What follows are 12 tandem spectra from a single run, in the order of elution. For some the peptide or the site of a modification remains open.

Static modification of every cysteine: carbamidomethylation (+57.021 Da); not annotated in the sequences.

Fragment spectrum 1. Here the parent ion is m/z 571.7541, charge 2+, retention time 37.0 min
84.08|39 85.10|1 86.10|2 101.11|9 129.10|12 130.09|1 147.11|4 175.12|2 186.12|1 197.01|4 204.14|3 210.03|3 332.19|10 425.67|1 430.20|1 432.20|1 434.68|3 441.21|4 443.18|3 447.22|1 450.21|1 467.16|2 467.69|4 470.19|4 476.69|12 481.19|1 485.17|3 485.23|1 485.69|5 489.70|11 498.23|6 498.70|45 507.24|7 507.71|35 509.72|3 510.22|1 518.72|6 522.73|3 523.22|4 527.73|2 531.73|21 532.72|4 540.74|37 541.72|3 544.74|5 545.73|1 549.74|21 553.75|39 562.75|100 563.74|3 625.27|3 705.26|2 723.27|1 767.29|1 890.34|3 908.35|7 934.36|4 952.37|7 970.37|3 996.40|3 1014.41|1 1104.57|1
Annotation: 84.08 is Imm-K-NH3, 86.10 is Imm-L/I, 101.11 is Imm-K, 129.10 is y1-H2O, 130.09 is y1-NH3, 147.11 is y1, 186.12 is y2-H2O, 204.14 is y2, 332.19 is y4, 441.21 is y9-H2O++, 450.21 is y9++, 467.16 is y5-H2O, 485.17 is y5, 498.23 is y10-H2O++, 507.24 is y10++, 562.75 is precursor-H2O++, 996.40 is b10
Suggested sequence: ENTTIVDGAGK with a calcium ion in place of two protons (+37.947 Da); the site is not settled
Est. probability: 0.45

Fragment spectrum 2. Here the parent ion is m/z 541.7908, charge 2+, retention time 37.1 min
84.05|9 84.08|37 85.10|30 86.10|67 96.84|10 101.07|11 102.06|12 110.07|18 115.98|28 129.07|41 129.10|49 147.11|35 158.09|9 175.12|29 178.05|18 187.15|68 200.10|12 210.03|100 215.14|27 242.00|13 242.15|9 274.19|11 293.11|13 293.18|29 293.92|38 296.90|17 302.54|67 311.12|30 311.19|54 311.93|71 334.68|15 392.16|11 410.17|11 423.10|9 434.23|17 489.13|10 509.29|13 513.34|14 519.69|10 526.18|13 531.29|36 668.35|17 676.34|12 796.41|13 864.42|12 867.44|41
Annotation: 84.05 is Imm-E-H2O, 86.10 is Imm-L/I, 102.06 is Imm-E, 110.07 is Imm-H, 158.09 is y1-NH3, 175.12 is y1, 187.15 is a2, 200.10 is internal AGA, 215.14 is b2, 242.15 is internal LAG, 274.19 is y2, 334.68 is y6++, 434.23 is y9++, 531.29 is y5, 668.35 is y6, 796.41 is y8, 867.44 is y9
Suggested sequence: TLAGAHGAEVR as its M+1 isotope
Est. probability: 0.99

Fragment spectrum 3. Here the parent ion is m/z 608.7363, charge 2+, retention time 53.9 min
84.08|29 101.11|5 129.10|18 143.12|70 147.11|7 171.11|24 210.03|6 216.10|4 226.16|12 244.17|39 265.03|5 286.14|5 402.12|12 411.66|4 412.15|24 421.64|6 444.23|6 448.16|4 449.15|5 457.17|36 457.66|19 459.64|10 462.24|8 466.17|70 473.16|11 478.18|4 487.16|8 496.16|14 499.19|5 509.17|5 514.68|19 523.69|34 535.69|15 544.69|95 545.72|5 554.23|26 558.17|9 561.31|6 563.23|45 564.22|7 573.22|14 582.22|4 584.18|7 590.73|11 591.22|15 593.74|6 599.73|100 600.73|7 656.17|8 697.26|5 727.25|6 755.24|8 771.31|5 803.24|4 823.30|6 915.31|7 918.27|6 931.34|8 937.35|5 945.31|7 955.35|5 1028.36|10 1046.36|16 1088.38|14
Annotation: 84.08 is Imm-K-NH3, 101.11 is Imm-K, 129.10 is y1-H2O, 143.12 is a2, 147.11 is y1, 171.11 is b2, 226.16 is y2-H2O, 244.17 is y2, 286.14 is b3, 444.23 is y4-H2O, 457.17 is y8-H2O++, 457.66 is y8-NH3++, 462.24 is y4, 466.17 is y8++, 514.68 is y9-H2O++, 523.69 is y9++, 561.31 is y5, 564.22 is y10-H2O++, 573.22 is y10++, 599.73 is precursor-H2O++, 656.17 is b6, 697.26 is y6-NH3, 727.25 is a7, 755.24 is b7, 771.31 is y7, 931.34 is y8, 1028.36 is y9-H2O, 1046.36 is y9
Suggested sequence: AVDCGDVSMPK + a calcium ion in place of two protons (+37.947 Da) (site open)
Est. probability: 0.90

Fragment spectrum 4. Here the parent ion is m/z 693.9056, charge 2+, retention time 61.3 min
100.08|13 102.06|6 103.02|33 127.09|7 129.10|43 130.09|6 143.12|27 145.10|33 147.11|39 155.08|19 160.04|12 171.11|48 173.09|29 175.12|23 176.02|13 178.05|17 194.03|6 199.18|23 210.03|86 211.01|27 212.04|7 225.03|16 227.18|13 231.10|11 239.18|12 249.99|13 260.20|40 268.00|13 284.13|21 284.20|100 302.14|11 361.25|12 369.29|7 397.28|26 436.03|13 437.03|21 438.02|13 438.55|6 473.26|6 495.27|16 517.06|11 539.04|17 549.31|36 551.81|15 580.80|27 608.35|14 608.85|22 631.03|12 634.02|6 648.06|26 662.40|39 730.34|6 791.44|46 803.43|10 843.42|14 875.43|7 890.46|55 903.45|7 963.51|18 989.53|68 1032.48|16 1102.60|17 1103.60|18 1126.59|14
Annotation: 102.06 is Imm-E, 129.10 is y1-H2O, 130.09 is y1-NH3, 143.12 is a2, 147.11 is y1, 171.11 is b2, 260.20 is y2, 284.20 is b3, 369.29 is a4, 397.28 is b4, 495.27 is y9++, 551.81 is y10++, 608.35 is y11++, 608.85 is y11++ isotope, 803.43 is y7, 890.46 is y8, 989.53 is y9
Suggested sequence: AVLIVSGKNEDIK as its M+1 isotope
Est. probability: 0.99

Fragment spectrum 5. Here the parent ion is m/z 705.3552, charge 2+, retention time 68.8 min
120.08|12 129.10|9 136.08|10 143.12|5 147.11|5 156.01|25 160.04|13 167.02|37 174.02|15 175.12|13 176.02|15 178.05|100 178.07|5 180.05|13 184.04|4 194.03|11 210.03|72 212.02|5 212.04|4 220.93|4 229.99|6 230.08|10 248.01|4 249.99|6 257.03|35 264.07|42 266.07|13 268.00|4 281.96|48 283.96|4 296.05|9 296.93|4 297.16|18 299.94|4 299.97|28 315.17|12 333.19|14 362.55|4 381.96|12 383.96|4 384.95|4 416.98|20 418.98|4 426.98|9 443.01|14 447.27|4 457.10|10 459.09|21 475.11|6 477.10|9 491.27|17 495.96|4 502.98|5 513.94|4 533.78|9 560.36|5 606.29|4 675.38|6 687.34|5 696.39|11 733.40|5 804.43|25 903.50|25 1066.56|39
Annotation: 136.08 is Imm-Y, 175.12 is y1, 230.08 is b3, 447.27 is y4, 533.78 is y9++, 560.36 is y5, 675.38 is y6, 804.43 is y7, 903.50 is y8, 1066.56 is y9
Suggested sequence: GDGIYVEDISGKR as its M+1 isotope
Est. probability: 0.90

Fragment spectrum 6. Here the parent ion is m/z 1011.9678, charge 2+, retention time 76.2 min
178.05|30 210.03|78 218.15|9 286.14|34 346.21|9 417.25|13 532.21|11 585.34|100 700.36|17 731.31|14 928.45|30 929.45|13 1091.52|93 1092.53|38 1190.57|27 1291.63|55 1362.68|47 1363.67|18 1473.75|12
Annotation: 218.15 is y2, 286.14 is b3, 346.21 is y3, 417.25 is y4, 532.21 is b5, 585.34 is y6, 700.36 is y7, 731.31 is b7, 928.45 is y9, 1091.52 is y10, 1190.57 is y11, 1291.63 is y12, 1362.68 is y13
Suggested sequence: LGDMDQATVYNNDPAAQAK as its M+1 isotope
Est. probability: 0.99

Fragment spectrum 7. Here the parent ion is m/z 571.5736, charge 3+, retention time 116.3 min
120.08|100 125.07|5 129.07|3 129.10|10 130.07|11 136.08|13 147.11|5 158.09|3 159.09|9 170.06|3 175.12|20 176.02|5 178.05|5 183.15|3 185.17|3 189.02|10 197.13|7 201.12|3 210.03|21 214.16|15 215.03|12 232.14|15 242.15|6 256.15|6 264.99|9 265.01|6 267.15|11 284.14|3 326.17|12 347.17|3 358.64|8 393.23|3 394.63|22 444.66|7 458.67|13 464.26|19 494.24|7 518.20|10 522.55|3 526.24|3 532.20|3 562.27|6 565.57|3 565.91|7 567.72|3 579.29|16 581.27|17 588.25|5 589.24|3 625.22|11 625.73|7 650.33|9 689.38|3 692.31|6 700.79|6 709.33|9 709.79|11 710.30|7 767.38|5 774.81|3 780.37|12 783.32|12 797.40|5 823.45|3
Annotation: 120.08 is Imm-F, 158.09 is y1-NH3, 175.12 is y1, 267.15 is a2, 393.23 is y3, 464.26 is y4, 522.55 is y13+++, 562.27 is y5-NH3, 565.57 is precursor-H2O+++, 579.29 is y5, 588.25 is y10++, 650.33 is y6, 700.79 is y12-H2O++, 709.79 is y12++, 774.81 is y13-NH3++, 780.37 is y7-NH3, 783.32 is y13++, 797.40 is y7
Suggested sequence: FFENPDQFADAFAR and a calcium ion in place of two protons (+37.947 Da), position not fixed by the fragments
Est. probability: 0.90

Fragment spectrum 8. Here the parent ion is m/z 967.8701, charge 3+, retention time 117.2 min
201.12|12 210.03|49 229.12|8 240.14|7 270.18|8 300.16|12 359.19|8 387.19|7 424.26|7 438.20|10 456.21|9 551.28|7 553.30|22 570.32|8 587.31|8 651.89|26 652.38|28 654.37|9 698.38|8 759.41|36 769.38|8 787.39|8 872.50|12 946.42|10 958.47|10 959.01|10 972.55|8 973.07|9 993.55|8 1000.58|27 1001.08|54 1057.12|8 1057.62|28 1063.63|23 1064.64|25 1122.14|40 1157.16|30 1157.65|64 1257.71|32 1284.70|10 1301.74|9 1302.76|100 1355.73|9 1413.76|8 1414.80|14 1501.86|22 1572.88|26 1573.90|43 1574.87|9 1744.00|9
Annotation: 240.14 is internal PAA, 270.18 is internal VAV, 300.16 is b3, 359.19 is a4, 387.19 is b4, 456.21 is b5-H2O, 587.31 is b6, 651.89 is y12++, 652.38 is y12++ isotope, 787.39 is b8, 1000.58 is y20++, 1001.08 is y20++ isotope, 1057.12 is y21++, 1057.62 is y21++ isotope, 1063.63 is y9, 1064.64 is y9 isotope, 1157.16 is y23++, 1157.65 is y23++ isotope, 1302.76 is y12, 1501.86 is y14, 1572.88 is y15
Suggested sequence: ADLSSLAELGTVAVAAQPAAPVHVQKLDK as its M+2 isotope
Est. probability: 0.90

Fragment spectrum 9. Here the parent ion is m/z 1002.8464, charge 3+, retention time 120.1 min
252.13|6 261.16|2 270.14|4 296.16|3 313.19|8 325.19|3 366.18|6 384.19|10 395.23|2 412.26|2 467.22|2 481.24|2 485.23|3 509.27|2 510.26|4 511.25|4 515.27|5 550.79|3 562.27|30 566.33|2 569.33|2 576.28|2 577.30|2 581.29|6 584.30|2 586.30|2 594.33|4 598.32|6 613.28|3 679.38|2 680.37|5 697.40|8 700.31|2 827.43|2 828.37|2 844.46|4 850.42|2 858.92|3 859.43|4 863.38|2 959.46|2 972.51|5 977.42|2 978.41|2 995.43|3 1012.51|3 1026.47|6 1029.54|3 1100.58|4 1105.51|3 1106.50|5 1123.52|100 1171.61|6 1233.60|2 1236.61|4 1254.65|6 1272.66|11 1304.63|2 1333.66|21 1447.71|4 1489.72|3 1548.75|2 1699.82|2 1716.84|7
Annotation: 261.16 is y2, 296.16 is b3-NH3, 313.19 is b3, 325.19 is internal NPI, 384.19 is internal ATNP, 395.23 is b4-NH3, 412.26 is b4, 509.27 is b5-H2O, 510.26 is b5-NH3, 511.25 is y4, 562.27 is y9++, 581.29 is b6-NH3, 598.32 is b6, 613.28 is internal PPTMW, 679.38 is b7-H2O, 680.37 is b7-NH3, 700.31 is internal PPTMWS, 827.43 is b8-NH3, 828.37 is y6, 844.46 is b8, 972.51 is b9, 1012.51 is b10-NH3, 1026.47 is y8, 1029.54 is b10, 1100.58 is b11, 1105.51 is y9-H2O, 1106.50 is y9-NH3, 1123.52 is y9, 1171.61 is b12, 1236.61 is y10, 1254.65 is b13-H2O, 1272.66 is b13, 1333.66 is y11, 1447.71 is y12, 1548.75 is y13
Suggested sequence: QAIVDAVFQGAATP[Oxidation]ATNPIPPTMWSYNK as its M+2 isotope
Est. probability: 0.90

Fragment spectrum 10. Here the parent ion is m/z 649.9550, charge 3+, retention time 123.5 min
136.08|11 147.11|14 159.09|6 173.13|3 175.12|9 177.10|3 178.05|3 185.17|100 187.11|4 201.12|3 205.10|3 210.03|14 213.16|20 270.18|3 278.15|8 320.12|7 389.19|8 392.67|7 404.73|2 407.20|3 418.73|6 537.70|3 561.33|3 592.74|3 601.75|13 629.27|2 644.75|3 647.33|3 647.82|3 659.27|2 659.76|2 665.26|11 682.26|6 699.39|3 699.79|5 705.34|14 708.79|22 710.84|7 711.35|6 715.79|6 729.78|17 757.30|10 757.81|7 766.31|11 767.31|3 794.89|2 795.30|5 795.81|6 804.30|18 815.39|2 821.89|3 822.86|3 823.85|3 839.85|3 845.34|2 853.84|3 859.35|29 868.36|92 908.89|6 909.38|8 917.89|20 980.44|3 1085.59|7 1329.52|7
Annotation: 147.11 is y1, 177.10 is internal GF-CO, 185.17 is a2, 205.10 is internal GF, 213.16 is b2, 270.18 is b3, 278.15 is y2, 320.12 is internal GFD, 389.19 is y3-H2O, 407.20 is y3, 659.27 is y11++, 682.26 is y5, 699.79 is y12-H2O++, 708.79 is y12++, 757.30 is y13-H2O++, 757.81 is y13-NH3++, 766.31 is y13++, 839.85 is y14++, 859.35 is y15-H2O++, 868.36 is y15++, 908.89 is y16-H2O++, 909.38 is y16-NH3++, 917.89 is y16++, 980.44 is y8
Suggested sequence: LVGFDVDIANALCDEMK and a calcium ion in place of two protons (+37.947 Da), position not fixed by the fragments
Est. probability: 0.90

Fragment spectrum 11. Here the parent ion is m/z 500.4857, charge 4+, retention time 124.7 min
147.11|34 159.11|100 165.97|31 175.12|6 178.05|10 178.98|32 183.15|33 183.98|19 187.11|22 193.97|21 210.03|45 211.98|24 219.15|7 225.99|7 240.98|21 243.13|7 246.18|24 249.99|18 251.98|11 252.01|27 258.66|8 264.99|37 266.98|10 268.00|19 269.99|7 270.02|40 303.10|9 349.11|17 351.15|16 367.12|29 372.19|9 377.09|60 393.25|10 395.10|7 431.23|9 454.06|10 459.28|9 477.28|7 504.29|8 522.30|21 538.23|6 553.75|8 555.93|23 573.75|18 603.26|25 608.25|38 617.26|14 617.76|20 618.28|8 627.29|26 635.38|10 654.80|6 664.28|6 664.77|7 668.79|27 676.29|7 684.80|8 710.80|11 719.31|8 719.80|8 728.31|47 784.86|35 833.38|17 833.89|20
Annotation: none made
Suggested sequence: no confident match

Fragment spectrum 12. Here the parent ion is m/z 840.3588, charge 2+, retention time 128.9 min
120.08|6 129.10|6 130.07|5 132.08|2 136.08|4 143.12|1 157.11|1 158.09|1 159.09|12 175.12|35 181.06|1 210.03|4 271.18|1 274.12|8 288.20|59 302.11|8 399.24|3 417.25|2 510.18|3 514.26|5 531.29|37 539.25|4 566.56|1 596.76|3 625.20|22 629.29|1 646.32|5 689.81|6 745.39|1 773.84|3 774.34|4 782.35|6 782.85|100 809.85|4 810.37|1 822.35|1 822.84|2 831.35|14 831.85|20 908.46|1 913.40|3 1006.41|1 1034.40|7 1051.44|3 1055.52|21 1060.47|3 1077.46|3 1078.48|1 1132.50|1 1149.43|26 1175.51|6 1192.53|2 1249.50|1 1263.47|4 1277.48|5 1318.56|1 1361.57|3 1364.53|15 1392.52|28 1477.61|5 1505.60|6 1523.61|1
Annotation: 120.08 is Imm-F, 136.08 is Imm-Y, 157.11 is y1-H2O, 158.09 is y1-NH3, 159.09 is Imm-W, 175.12 is y1, 271.18 is y2-NH3, 274.12 is a2, 288.20 is y2, 302.11 is b2, 399.24 is y3-H2O, 417.25 is y3, 510.18 is internal WWD[Cation:Na], 514.26 is y4-NH3, 531.29 is y4, 596.76 is y9++, 625.20 is b4, 629.29 is y5-NH3, 646.32 is y5, 689.81 is y10++, 745.39 is y6, 773.84 is y11-H2O++, 774.34 is y11-NH3++, 782.85 is y11++, 831.35 is precursor-H2O++, 831.85 is precursor-NH3++, 908.46 is y7, 1006.41 is a7, 1034.40 is b7, 1055.52 is y8, 1149.43 is b8, 1175.51 is y9-NH3, 1192.53 is y9, 1263.47 is b9, 1361.57 is y10-NH3, 1364.53 is a10, 1392.52 is b10, 1477.61 is a11, 1505.60 is b11
Suggested sequence: DWWDFYVDNEIR + a sodium ion in place of a proton (+21.982 Da) (site open)
Est. probability: 0.90

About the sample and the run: The digestion used trypsin. MS used: Q Exactive.